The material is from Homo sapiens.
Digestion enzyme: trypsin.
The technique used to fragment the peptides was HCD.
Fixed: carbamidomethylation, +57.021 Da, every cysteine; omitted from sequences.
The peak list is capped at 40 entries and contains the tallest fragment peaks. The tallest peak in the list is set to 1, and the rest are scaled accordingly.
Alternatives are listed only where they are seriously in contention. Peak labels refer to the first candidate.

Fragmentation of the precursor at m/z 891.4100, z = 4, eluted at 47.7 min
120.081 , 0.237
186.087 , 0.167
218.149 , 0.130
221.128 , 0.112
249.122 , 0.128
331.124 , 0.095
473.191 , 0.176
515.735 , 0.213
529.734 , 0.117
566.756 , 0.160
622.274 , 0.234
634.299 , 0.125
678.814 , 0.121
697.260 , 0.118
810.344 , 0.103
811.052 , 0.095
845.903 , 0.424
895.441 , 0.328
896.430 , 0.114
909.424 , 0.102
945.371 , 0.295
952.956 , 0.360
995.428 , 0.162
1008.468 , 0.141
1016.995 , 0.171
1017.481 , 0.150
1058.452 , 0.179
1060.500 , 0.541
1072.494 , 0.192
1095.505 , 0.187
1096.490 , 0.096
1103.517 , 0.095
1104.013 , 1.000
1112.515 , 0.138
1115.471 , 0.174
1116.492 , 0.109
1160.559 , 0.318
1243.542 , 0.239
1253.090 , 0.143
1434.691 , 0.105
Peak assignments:
* 120.081 = immonium F
* 186.087 = internal GQ
* 218.149 = y2+
* 221.128 = a2+
* 249.122 = b2+
* 331.124 = internal SQD
* 473.191 = b8++
* 529.734 = b9++
* 622.274 = b11++
* 634.299 = y6+
* 678.814 = b12++
* 697.260 = internal PHAEM(ox)D
* 845.903 = y15++
* 895.441 = y16++
* 909.424 = y8+
* 945.371 = b8+
* 952.956 = y17++
* 1008.468 = y18-NH3++
* 1016.995 = y18++
* 1058.452 = b9+
* 1060.500 = y19++
* 1072.494 = y9+
* 1095.505 = y20-NH3++
* 1104.013 = y20++
* 1115.471 = b10+
* 1160.559 = y21++
* 1243.542 = b11+
* 1253.090 = y23++
* 1434.691 = y12+
ID: FTPHAEM(ox)DLGQLSSQDVGQASFKYFQSAEEAK
ID confidence: 99%
Formula: C156H232N40O54S | Mass error: -7.0 ppm | Intensity explained: 82% | Cleavages seen: 16 of 31 | From protein: tRNA (adenine(37)-N6)-methyltransferase (TRMO, Q9BU70) | Protein's organism: Homo sapiens | Neutral mass: 3561.611 Da | Residues whose order the peaks leave open: F1-T2, P3-D8, G18-A20, S21-K23, F25-Q26, S27-E30, A31-K32